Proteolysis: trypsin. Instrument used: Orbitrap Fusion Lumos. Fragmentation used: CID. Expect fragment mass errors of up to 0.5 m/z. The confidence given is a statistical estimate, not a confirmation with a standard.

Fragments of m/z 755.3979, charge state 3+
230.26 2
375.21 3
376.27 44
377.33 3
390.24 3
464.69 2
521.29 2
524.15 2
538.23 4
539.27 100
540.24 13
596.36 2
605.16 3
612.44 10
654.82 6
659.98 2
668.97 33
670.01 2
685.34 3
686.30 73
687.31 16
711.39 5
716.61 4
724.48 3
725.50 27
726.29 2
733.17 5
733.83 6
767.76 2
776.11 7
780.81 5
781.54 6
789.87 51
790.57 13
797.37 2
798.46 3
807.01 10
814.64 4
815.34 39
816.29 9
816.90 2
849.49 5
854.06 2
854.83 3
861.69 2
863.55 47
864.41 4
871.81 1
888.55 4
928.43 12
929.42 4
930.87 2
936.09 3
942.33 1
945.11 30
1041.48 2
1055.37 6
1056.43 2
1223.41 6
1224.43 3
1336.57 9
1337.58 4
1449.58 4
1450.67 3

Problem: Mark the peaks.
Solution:
- y1, 376.27
- y1+i, 377.33
- y2, 539.27
- y2+i, 540.24
- y8^2, 605.16
- b11^2, 612.44
- b12^2, 668.97
- y3, 686.30
- y3+i, 687.31
- b13^2, 725.50
- b14-H2O^2, 780.81
- b14^2, 789.87
- y4, 815.34
- y4+i, 816.29
- b15^2, 863.55
- y5, 928.43
- y5+i, 929.42
- b8, 942.33
- b16^2, 945.11
- y6, 1041.48
- b9, 1055.37
- b9+i, 1056.43
- b11, 1223.41
- b11+i, 1224.43
- b12, 1336.57
- b12+i, 1337.58
- b13, 1449.58
- b13+i, 1450.67

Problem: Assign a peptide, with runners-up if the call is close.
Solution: IGDQEFDHLPALLEFYK(+229.16)
Match probability: 0.99

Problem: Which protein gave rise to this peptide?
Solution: Crk-like protein (CRKL, P46109), residues 73 to 89.

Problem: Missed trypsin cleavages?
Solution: Missed sites: 0.

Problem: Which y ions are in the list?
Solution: y1, y2, y3, y4, y5, y6 and y8.